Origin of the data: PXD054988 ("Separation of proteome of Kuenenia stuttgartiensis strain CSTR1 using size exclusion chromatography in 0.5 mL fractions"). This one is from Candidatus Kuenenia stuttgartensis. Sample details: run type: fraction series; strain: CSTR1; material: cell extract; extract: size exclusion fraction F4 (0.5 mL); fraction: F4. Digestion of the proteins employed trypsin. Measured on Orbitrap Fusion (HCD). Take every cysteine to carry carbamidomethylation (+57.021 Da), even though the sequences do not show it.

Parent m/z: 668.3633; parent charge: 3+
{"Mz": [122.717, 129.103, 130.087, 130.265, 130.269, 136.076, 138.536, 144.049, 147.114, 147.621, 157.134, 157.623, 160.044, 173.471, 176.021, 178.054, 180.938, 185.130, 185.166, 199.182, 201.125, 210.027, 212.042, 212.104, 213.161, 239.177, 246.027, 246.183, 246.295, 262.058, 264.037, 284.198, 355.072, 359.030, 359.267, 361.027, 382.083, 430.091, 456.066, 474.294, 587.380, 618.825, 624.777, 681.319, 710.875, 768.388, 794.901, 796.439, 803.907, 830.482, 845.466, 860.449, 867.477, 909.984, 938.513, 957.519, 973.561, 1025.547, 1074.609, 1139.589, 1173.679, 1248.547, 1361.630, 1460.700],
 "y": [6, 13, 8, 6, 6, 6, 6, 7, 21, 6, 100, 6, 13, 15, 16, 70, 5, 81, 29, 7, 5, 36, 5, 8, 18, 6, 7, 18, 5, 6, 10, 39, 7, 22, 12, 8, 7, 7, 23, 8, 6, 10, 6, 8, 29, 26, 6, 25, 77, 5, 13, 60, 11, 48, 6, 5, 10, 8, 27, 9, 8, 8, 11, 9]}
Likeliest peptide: AIVLADSCVTKEEIDIVK - 0.99
PTMs: only the fixed ones
Elemental formula: C87H151N21O30S
Theoretical neutral mass: 2002.0656 Da
Precursor error: +1.2 ppm
Share of listed intensity explained: 60%
Bond coverage: 14 of 17
Measured neutral mass: 2002.068 Da
Fragment ions:
y1-H2O	129.103
y1-NH3	130.087
y1	147.114
a2	157.134
b2	185.130
int(IV-CO)	185.166
int(VT)	201.125
int(IV)	213.161
y2	246.183
b3	284.198
y3	359.267
y4	474.294
y5	587.380
y12^2	710.875
y13^2	768.388
y14-H2O^2	794.901
y14^2	803.907
y7	845.466
y15^2	860.449
y16^2	909.984
y17-H2O^2	957.519
y8	973.561
y9	1074.609
y10	1173.679